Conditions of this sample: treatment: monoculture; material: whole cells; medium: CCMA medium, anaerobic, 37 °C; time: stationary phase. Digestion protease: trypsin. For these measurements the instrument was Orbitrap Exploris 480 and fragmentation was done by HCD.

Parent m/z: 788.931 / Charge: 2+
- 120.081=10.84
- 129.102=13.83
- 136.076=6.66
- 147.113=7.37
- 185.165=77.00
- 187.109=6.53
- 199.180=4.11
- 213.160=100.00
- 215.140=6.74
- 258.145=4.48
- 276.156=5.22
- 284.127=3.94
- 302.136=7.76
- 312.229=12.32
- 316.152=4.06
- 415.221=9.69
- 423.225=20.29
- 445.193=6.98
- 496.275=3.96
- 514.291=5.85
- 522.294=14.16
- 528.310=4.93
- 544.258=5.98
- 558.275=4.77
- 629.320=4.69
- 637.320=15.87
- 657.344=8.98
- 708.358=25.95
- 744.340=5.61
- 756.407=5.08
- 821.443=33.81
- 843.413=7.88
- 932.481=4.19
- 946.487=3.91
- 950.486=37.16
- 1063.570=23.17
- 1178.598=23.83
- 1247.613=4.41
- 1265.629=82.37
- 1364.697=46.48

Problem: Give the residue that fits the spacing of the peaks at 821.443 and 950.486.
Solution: The spacing comes out at 129.043. That corresponds to glutamate (E), residue mass 129.043.

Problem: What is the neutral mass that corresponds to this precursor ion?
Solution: Mass (neutral) 1575.847 Da, computed as (m/z − 1.00728) × 2.

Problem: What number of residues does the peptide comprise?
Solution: The peptide is 14 residues long.

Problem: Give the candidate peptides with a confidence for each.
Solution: VLVSDLELADVFEK
Confidence in the match: high

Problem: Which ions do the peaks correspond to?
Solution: 120.081: F immonium, 129.102: y_1-H2O, 147.113: y_1, 185.165: a_2, 187.109: internal VS, 213.160: b_2, 258.145: y_2-H2O, 276.156: y_2, 284.127: internal VSD-H2O, 302.136: internal VSD, 312.229: b_3, 316.152: internal SDL, 415.221: internal LVSD, 423.225: y_3, 445.193: internal SDLE, 496.275: b_5-H2O, 514.291: b_5, 522.294: y_4, 637.320: y_5, 708.358: y_6, 821.443: y_7, 932.481: y_8-H2O, 950.486: y_8, 1063.570: y_9, 1178.598: y_10, 1247.613: y_11-H2O, 1265.629: y_11, 1364.697: y_12